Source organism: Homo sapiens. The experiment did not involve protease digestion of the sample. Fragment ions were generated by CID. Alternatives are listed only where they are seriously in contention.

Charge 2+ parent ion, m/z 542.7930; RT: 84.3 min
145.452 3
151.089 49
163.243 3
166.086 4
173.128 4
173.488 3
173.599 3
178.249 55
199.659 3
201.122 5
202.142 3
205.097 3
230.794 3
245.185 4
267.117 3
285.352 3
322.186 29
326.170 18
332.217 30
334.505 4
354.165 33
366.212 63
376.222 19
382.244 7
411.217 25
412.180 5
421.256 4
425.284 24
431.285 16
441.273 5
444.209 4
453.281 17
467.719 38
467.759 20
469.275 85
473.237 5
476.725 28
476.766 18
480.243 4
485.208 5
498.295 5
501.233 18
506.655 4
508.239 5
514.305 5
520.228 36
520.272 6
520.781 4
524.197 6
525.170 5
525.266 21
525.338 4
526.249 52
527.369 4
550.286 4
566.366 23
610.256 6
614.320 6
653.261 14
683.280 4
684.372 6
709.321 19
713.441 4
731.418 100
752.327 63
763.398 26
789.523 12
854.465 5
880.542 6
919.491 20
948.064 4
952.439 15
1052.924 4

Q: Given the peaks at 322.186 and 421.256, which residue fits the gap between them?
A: The interval measures 99.070 and matches valine (V), residue mass 99.068.

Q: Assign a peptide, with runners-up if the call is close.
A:
#1 [-17.0265]-QEIPVNVRF, high

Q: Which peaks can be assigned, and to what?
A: y_1+ 166.086 | y_2+ 322.186 | a_3+ 326.170 | b_3+ 354.165 | y_6++ 366.212 | y_3+ 421.256 | b_5+ 550.286 | y_6+ 731.418 | b_7+ 763.398 | b_8+ 919.491

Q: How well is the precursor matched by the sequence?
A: The mass error is +0.1 ppm, as the calculated m/z is 542.7929.

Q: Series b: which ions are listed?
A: b3, b5, b7 and b8.